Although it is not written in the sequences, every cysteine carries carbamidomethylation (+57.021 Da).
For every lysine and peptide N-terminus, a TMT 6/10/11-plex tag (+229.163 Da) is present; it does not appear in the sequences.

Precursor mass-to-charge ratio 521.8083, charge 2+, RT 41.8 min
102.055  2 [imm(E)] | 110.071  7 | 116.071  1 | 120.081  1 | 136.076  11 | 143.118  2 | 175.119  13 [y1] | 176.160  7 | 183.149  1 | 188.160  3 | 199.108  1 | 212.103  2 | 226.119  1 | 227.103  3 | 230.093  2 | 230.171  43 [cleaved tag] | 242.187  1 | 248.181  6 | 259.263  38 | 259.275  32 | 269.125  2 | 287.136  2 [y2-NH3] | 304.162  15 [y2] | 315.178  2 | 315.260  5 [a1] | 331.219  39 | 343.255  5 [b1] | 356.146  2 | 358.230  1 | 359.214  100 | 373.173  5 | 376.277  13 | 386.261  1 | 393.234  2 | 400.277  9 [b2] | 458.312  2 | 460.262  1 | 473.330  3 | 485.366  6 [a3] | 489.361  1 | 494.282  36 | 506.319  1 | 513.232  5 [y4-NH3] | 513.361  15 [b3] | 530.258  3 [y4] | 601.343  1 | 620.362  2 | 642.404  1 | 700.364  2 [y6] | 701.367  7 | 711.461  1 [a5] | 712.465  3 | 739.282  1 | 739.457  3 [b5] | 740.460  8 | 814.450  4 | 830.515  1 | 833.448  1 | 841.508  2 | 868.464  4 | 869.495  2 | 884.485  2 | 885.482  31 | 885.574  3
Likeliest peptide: IGIPEER
ID confidence: strong
Modifications: only the fixed ones
Precursor mass error: -0.1 ppm
Bonds covered: 5 of 6
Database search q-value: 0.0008
Source protein: Alanine--tRNA ligase (alaS, O34526)
Observed mass: 1041.602 Da

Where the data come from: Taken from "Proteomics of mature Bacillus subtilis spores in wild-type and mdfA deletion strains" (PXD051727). Taxon: Bacillus subtilis PY79. Sample conditions: strain: PY79; material: mature spores; extract: high pH reversed-phase peptide fraction; fraction: 2. Digestion protease: trypsin. Instrument | Orbitrap Fusion.